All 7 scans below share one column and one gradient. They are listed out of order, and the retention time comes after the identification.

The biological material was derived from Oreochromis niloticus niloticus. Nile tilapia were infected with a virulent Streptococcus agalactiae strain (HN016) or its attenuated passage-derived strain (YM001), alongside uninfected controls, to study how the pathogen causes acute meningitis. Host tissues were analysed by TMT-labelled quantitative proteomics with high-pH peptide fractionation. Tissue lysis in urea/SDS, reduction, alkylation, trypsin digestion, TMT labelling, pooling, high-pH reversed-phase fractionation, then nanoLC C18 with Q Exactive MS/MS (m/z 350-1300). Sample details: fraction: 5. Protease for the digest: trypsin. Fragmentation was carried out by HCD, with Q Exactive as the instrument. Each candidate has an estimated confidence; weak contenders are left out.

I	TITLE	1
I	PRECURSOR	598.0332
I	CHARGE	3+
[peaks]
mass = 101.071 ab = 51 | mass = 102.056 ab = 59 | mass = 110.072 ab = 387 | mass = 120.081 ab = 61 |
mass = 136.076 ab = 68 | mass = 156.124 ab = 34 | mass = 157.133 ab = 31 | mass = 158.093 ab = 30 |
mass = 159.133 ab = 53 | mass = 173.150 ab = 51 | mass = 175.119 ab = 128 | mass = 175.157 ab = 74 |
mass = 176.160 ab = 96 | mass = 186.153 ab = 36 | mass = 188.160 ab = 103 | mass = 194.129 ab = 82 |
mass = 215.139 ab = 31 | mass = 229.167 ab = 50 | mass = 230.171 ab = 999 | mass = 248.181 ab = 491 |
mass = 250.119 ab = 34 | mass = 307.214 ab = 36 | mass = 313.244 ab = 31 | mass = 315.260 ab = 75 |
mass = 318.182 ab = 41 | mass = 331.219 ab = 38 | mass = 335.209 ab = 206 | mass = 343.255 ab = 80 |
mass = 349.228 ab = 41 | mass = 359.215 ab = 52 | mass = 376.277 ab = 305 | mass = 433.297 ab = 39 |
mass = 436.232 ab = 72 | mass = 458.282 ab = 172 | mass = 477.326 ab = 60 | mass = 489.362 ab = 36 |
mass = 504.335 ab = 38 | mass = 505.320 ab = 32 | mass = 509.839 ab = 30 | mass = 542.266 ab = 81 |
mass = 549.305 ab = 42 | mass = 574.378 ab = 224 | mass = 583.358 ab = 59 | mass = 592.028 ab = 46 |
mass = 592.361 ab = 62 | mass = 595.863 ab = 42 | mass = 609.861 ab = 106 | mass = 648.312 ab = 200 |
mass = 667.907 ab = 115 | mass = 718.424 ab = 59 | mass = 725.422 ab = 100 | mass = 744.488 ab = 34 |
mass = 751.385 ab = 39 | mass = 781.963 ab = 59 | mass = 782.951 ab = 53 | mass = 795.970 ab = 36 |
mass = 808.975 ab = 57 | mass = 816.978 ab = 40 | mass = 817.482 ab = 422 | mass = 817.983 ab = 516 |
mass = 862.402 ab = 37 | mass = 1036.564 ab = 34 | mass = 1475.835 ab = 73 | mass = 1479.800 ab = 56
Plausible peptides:
  (tmt)-IDTNTSK(tmt)PTK(tmt) - 99%
Fragment matches:
- 376.277: y1 +K(tmt)
- 477.326: y2 +T
- 574.378: y3 +P
- 509.839: y5^2 +SK(tmt)
- 667.907: y8^2 +TNT
- 725.422: y9^2 +D
- 343.255: b1 +(tmt)-I
- 458.282: b2 +D
- 609.861: b7^2
- 315.260: a1
- 592.028: parent-18^3
- 592.361: parent-17^3
- 230.171: tag ion
RT: 33.4 min

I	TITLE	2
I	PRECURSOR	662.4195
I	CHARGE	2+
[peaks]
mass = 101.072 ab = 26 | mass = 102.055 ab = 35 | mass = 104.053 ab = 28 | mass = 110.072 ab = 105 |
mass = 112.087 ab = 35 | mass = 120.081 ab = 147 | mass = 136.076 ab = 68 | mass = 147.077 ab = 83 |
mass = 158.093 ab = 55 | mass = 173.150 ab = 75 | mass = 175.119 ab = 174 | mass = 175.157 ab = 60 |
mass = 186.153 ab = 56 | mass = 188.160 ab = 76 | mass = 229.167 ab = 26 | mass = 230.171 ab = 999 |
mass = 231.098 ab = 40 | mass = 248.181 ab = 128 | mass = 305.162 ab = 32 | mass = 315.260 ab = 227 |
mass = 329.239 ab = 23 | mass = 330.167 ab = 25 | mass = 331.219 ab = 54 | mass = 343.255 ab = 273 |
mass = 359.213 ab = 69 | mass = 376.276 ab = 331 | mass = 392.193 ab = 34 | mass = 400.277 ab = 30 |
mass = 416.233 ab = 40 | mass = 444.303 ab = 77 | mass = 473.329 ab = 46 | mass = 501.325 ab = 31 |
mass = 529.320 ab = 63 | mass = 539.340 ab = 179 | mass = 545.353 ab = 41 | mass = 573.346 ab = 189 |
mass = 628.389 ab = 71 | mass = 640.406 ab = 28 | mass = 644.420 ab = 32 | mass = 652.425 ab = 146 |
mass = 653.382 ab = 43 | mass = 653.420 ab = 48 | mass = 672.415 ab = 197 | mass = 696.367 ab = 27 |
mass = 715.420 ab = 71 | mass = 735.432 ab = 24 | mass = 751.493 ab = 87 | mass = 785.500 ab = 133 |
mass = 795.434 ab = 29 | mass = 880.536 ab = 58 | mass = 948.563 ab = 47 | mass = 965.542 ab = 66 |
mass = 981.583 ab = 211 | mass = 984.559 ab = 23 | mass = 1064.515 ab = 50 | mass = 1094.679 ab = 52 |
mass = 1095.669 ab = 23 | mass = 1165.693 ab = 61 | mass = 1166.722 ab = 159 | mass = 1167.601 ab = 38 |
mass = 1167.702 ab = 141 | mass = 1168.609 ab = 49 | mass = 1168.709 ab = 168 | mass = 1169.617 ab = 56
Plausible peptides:
  (tmt)-ITEVLYK(tmt) - 99%
Fragment matches:
- 376.276: y1 +K(tmt)
- 539.340: y2 +Y
- 652.425: y3 +L
- 751.493: y4 +V
- 880.536: y5 +E
- 981.583: y6 +T
- 343.255: b1 +(tmt)-I
- 444.303: b2 +T
- 573.346: b3 +E
- 672.415: b4 +V
- 785.500: b5 +L
- 948.563: b6 +Y
- 315.260: a1
- 545.353: a3
- 644.420: a4
- 653.420: parent-18^2
- 330.167: int TEV
- 102.055: imm E
- 136.076: imm Y
- 230.171: tag ion
Likely co-fragmented peptide: (tmt)-EGLVSISSFR [z=2] - y1 175.119, b2 416.233, b3 529.320, b4 628.389, y6 696.367, b5 715.420, y7 795.434, y9 965.542
RT: 60.6 min

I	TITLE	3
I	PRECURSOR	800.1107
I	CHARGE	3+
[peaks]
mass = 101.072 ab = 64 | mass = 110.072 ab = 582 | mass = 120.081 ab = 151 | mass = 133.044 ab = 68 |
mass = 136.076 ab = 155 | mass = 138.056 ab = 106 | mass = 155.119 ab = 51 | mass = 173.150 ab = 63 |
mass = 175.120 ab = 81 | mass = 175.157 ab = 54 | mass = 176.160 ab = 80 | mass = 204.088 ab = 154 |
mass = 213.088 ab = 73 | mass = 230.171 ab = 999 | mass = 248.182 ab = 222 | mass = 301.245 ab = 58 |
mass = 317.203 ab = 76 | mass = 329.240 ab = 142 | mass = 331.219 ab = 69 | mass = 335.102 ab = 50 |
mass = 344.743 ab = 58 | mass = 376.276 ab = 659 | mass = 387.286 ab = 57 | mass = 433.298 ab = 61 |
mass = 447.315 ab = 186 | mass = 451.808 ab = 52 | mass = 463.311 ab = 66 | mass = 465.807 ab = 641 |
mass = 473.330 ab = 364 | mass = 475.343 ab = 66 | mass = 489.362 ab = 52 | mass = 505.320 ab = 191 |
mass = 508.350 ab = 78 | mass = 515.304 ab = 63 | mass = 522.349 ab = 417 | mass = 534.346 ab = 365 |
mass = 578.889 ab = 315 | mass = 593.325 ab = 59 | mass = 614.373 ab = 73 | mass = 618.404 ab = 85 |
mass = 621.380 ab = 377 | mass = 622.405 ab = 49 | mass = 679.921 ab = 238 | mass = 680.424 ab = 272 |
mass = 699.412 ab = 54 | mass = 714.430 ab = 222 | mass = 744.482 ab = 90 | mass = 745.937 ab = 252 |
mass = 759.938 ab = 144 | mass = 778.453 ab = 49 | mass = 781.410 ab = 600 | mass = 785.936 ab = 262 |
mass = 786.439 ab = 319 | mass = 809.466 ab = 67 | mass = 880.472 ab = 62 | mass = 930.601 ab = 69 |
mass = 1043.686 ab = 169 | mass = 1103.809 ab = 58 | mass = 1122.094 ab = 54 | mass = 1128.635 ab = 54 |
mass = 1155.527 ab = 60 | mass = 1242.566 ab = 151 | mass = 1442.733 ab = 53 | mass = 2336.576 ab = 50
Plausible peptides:
  (tmt)-K(tmt)TLEILSDC(cam)VC(cam)SSAK(tmt) - 90%
Fragment matches:
- 376.276: y1 +K(tmt)
- 447.315: y2 +A
- 534.346: y3 +S
- 621.380: y4 +S
- 781.410: y5 +C(cam)
- 880.472: y6 +V
- 1155.527: y8 +DC(cam)
- 1242.566: y9 +S
- 344.743: b2^2 +(tmt)-K(tmt)T
- 930.601: b4 +LE
- 465.807: b4^2
- 1043.686: b5 +I
- 522.349: b5^2
- 578.889: b6^2 +L
- 622.405: b7^2 +S
- 679.921: b8^2 +D
- 759.938: b9^2 +C(cam)
- 809.466: b10^2 +V
- 335.102: int C(cam)SS
- 133.044: imm C(cam)
- 230.171: tag ion
- 680.424: b8^2 M+1
RT: 61.9 min

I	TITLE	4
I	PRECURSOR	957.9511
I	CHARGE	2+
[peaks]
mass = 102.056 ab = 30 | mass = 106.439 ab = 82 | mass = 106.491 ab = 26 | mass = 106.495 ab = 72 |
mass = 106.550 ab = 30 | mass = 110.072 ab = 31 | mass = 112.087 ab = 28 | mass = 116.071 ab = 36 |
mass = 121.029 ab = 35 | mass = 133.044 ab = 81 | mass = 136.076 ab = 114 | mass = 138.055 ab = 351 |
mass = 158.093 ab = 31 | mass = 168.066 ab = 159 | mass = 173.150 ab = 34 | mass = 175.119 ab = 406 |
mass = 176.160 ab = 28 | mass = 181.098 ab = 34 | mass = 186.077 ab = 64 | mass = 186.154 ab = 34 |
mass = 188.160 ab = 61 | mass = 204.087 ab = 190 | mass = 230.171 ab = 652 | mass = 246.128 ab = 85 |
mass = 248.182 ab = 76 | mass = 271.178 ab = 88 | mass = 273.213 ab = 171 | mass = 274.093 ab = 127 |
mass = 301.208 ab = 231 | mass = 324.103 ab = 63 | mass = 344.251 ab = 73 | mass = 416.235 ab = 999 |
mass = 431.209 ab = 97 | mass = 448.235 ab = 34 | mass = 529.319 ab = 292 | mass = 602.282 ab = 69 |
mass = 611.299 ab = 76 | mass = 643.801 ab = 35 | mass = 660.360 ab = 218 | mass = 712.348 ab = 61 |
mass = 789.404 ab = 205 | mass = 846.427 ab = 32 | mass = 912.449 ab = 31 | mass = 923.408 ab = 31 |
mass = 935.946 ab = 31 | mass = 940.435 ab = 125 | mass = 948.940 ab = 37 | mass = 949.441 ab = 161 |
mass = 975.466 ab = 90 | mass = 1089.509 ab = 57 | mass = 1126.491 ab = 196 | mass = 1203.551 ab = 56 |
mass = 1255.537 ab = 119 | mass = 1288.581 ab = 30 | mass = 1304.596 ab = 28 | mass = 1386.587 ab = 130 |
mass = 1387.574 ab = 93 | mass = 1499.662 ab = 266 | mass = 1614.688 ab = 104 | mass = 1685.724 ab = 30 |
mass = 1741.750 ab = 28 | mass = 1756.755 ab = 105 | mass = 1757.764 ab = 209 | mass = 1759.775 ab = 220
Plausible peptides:
  (tmt)-ADIMEGENNTYC(cam)IR - 99%
Fragment matches:
- 175.119: y1 +R
- 448.235: y3 +C(cam)I
- 611.299: y4 +Y
- 712.348: y5 +T
- 940.435: y7 +NN
- 1126.491: y9 +GE
- 1255.537: y10 +E
- 1386.587: y11 +M
- 1499.662: y12 +I
- 1614.688: y13 +D
- 301.208: b1 +(tmt)-A
- 416.235: b2 +D
- 529.319: b3 +I
- 660.360: b4 +M
- 789.404: b5 +E
- 846.427: b6 +G
- 975.466: b7 +E
- 1089.509: b8 +N
- 1203.551: b9 +N
- 1304.596: b10 +T
- 158.093: y1-17
- 271.178: y2-17
- 431.209: y3-17
- 923.408: y7-17
- 273.213: a1
- 948.940: parent-18^2
- 949.441: parent-17^2
- 324.103: int YC(cam)
- 102.056: imm E
- 112.087: imm R-17
- 133.044: imm C(cam)
- 136.076: imm Y
- 230.171: tag ion
RT: 53.9 min

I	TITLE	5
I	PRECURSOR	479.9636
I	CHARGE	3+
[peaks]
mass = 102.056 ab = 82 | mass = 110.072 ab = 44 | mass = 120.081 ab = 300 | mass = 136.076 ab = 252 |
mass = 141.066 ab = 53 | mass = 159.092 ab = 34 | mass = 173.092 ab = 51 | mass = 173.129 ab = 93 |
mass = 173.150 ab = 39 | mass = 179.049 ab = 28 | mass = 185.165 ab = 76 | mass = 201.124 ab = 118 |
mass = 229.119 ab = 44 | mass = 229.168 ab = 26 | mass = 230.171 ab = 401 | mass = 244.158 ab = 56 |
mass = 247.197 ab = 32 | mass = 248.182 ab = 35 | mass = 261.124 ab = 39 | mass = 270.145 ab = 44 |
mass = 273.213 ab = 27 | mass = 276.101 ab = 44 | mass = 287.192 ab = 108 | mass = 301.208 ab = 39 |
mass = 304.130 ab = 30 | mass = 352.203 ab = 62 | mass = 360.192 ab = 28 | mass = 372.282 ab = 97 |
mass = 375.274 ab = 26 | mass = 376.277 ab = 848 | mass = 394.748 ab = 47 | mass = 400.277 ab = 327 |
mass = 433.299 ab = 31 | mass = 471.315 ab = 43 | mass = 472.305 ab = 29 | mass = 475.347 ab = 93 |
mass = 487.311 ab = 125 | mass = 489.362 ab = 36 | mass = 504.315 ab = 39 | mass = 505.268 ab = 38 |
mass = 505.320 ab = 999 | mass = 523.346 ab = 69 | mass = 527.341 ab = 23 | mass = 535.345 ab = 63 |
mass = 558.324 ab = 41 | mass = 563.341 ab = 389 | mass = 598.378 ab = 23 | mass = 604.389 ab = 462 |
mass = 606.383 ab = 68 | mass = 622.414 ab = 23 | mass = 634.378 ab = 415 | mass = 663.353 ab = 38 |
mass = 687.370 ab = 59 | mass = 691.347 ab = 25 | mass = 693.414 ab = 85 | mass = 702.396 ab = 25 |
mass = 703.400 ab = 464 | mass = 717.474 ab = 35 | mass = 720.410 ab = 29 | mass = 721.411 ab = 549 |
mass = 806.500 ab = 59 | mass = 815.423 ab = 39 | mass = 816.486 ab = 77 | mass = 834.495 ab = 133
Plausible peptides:
  (tmt)-GLYASLVEK(tmt) - 99%
Fragment matches:
- 376.277: y1 +K(tmt)
- 505.320: y2 +E
- 604.389: y3 +V
- 717.474: y4 +L
- 287.192: b1 +(tmt)-G
- 400.277: b2 +L
- 563.341: b3 +Y
- 634.378: b4 +A
- 721.411: b5 +S
- 834.495: b6 +L
- 487.311: y2-18
- 244.158: y2-18^2
- 703.400: b5-18
- 816.486: b6-18
- 372.282: a2
- 535.345: a3
- 606.383: a4
- 693.414: a5
- 806.500: a6
- 173.129: int SL-28
- 201.124: int SL
- 229.119: int VE
- 102.056: imm E
- 136.076: imm Y
- 230.171: tag ion
RT: 62.3 min

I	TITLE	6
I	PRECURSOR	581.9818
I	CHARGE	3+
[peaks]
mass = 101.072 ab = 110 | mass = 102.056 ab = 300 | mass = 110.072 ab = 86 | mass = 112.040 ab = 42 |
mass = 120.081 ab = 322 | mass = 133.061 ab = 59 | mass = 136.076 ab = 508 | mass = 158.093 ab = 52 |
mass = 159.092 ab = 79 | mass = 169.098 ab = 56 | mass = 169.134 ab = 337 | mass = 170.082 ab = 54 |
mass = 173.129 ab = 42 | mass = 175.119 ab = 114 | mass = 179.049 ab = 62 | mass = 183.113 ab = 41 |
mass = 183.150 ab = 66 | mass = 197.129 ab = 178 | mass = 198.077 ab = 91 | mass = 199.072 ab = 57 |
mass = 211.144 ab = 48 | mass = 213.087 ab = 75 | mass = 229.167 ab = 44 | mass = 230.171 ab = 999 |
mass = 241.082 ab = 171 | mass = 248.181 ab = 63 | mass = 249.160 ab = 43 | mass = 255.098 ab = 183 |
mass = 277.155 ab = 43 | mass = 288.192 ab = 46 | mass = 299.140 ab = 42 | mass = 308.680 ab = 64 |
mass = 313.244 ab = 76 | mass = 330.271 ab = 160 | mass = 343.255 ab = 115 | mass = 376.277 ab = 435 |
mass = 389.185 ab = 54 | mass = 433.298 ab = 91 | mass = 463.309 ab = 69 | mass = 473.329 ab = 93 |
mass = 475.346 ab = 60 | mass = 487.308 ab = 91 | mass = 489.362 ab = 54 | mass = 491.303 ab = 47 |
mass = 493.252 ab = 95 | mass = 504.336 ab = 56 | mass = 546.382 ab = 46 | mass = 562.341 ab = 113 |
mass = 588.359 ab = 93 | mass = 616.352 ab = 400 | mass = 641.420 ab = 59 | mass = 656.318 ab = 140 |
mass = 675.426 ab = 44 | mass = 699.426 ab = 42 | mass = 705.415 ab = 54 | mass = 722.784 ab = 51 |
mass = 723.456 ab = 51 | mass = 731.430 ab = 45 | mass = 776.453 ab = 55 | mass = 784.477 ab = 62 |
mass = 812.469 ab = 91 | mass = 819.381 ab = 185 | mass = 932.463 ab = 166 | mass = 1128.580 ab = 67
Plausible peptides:
  (ac)-SEK(tmt)PVLYYFNGR - 99%
Fragment matches:
- 175.119: y1 +R
- 493.252: y4 +FNG
- 656.318: y5 +Y
- 819.381: y6 +Y
- 932.463: y7 +L
- 1128.580: y9 +PV
- 616.352: b3 +(ac)-SEK(tmt)
- 308.680: b3^2
- 812.469: b5 +PV
- 158.093: y1-17
- 241.082: b2-18
- 102.056: a1
- 588.359: a3
- 784.477: a5
- 120.081: imm F
- 136.076: imm Y
- 230.171: tag ion
RT: 68.4 min

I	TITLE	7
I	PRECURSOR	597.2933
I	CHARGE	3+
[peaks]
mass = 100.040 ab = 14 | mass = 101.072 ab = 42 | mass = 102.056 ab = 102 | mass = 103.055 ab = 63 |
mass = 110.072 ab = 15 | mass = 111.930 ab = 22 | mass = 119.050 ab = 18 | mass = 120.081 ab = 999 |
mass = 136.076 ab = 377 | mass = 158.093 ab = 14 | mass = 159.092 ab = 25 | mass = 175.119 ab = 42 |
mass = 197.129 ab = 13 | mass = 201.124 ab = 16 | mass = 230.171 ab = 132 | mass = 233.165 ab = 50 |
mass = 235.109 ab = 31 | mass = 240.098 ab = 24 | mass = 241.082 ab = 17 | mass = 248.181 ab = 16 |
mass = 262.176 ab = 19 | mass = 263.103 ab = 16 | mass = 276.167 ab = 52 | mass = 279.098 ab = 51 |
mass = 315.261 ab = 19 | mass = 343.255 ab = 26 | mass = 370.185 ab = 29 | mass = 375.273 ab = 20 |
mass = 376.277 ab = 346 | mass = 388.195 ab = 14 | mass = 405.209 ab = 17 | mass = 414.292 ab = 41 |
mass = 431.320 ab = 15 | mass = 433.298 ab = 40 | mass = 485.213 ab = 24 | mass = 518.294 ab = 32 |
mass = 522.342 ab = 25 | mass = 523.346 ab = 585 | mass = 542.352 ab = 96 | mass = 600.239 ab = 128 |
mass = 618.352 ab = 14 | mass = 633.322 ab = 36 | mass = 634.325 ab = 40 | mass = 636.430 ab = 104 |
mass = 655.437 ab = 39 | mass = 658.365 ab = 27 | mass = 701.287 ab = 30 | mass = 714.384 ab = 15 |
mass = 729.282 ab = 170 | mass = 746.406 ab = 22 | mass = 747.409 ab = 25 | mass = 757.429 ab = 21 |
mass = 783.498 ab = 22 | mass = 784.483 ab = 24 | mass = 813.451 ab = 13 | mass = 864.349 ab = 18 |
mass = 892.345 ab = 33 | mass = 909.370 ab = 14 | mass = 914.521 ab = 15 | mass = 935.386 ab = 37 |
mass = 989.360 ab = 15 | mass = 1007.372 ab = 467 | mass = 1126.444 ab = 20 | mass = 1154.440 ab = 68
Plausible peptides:
  (ac)-GNRDDEYDFLFK(tmt) - 99%
Fragment matches:
- 376.277: y1 +K(tmt)
- 523.346: y2 +F
- 262.176: y2^2
- 636.430: y3 +L
- 783.498: y4 +F
- 100.040: b1 +(ac)-G
- 370.185: b3 +NR
- 485.213: b4 +D
- 600.239: b5 +D
- 729.282: b6 +E
- 892.345: b7 +Y
- 1007.372: b8 +D
- 1154.440: b9 +F
- 989.360: b8-18
- 701.287: a6
- 864.349: a7
- 1126.444: a9
- 235.109: int DF-28
- 263.103: int DF
- 279.098: int YD
- 102.056: imm E
- 120.081: imm F
- 136.076: imm Y
- 230.171: tag ion
Likely co-fragmented peptide: (tmt)-IAQLEEQLDIETR [z=3] - y1 175.119, y2 276.167, y3 405.209, b2 414.292, y4 518.294, b3 542.352, y5 633.322, b4 655.437, y6 746.406, b5 784.483
RT: 75.9 min